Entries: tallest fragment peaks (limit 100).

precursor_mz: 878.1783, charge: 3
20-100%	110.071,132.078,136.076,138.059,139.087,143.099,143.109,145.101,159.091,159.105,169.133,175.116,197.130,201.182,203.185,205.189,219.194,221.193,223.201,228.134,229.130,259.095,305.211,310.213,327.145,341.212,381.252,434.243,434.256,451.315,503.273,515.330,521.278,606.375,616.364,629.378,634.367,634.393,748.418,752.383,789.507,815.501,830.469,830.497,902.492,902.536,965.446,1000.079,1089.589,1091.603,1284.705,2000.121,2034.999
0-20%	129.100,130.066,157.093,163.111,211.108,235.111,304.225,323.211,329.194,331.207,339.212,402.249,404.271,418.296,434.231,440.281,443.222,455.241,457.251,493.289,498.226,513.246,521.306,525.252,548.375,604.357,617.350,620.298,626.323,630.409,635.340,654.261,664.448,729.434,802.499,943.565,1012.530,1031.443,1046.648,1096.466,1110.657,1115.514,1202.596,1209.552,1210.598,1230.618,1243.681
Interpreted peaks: 451.32 y1+ | 789.51 y4+ | 1046.65 y6+ | 1000.08 y15++ | 434.26 b1+ | 521.28 b2+ | 634.37 b3+ | 830.50 b5+ | 943.57 b6+ | 1091.60 b17++ | 515.33 y6-NH3++ | 503.27 b2-H2O+ | 616.36 b3-H2O+ | 493.29 a2+ | 606.38 a3+ | 310.21 int LPV | 159.09 imm W | 305.21 whole tag
Proposed sequence: [iTRAQ8plex]-ESLPVIAAPSMWTRPQIK[iTRAQ8plex], strong
Molecular formula: C106[13C]14H198N30[15N]2O31S
Bond coverage: 8 of 17
Protein: Acyl-CoA binding domain containing 3 (ACBD3, A0ABI7WT68)
Taxon: Felis catus
Neutral mass: 2631.513 Da
Order taken from the database: P4-V5, A7-W12, T13-R14, P15-I17

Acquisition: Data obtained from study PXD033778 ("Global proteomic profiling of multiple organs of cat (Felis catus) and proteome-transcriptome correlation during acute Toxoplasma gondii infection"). Species sampled: Felis catus. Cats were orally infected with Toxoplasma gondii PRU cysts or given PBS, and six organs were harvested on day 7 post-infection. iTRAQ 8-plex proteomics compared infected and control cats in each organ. Experimental condition: time: 7 days post-infection. The peptides come from proteins digested with trypsin. Instrument: TripleTOF 5600.